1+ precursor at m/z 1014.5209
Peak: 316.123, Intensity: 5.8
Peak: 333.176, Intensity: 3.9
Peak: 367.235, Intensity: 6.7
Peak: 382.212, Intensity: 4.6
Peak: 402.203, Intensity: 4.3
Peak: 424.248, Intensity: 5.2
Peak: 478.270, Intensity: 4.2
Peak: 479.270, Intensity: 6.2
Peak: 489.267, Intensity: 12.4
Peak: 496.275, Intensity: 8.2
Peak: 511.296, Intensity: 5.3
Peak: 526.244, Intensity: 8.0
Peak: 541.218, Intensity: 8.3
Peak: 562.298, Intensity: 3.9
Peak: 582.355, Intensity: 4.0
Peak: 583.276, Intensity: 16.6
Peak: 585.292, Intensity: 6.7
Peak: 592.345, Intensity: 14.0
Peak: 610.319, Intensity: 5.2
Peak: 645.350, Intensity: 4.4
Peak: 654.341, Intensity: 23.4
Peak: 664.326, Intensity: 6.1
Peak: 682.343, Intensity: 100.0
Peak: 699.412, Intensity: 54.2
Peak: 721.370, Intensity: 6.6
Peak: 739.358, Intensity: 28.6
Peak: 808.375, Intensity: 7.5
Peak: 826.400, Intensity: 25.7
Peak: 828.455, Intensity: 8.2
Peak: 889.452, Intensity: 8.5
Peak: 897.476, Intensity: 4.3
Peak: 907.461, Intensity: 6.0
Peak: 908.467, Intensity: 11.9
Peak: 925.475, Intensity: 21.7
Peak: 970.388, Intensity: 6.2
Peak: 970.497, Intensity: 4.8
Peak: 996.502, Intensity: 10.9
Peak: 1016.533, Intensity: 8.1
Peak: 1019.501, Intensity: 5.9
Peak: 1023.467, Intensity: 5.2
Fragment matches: 682.34 (b7); 699.41 (y8); 739.36 (b8); 826.40 (b9); 654.34 (a7); 925.48 (b10); 583.28 (b6); 489.27 (y6); 996.50 (precursor-H2O); 828.46 (y9); 526.24 (b5); 808.38 (b9-H2O); 367.24 (internal-PLGV); 721.37 (b8-H2O); 664.33 (b7-H2O); 907.46 (b10-H2O); 316.12 (b3); 511.30 (internal-PLGVGS); 897.48 (a10); 333.18 (y4)
Potential peptides:
* GEEPLGVGSVA (almost certain, 99%)
Modifications: none; Theoretical neutral mass: 1013.5029 Da; Taxon: Homo sapiens; Observed mass: 1013.514 Da; Residues the ladder does not order: G1-E2, P4-L5

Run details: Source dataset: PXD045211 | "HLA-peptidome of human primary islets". The sample was obtained from Homo sapiens. Prep note: protease digestion skipped. The mass spectrometer used for acquisition was timsTOF SCP.